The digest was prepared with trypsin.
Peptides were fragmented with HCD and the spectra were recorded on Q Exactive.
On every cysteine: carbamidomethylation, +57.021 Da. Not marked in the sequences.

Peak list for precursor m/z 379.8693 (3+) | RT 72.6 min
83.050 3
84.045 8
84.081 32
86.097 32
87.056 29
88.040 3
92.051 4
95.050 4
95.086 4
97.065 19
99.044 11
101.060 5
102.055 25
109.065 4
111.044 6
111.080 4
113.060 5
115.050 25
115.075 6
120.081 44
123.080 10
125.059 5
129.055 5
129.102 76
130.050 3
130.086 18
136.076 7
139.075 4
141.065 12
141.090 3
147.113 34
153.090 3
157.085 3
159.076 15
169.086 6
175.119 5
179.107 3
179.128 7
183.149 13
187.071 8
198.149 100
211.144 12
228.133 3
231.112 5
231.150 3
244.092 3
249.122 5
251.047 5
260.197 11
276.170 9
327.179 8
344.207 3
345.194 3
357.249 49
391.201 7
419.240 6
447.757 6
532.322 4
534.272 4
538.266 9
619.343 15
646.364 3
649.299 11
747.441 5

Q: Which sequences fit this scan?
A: GADFKFDPLK (confidence 99%)

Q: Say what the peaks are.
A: 84.081 is immonium K-NH3, 86.097 is immonium L/I, 88.040 is immonium D, 120.081 is immonium F, 129.102 is y(1)-H2O, 130.086 is y(1)-NH3, 147.113 is y(1), 179.128 is y(3)^2+, 244.092 is b(3), 260.197 is y(2), 357.249 is y(3), 447.757 is y(7)^2+, 538.266 is int. DFKF, 619.343 is y(5), 649.299 is b(6)-NH3, 747.441 is y(6)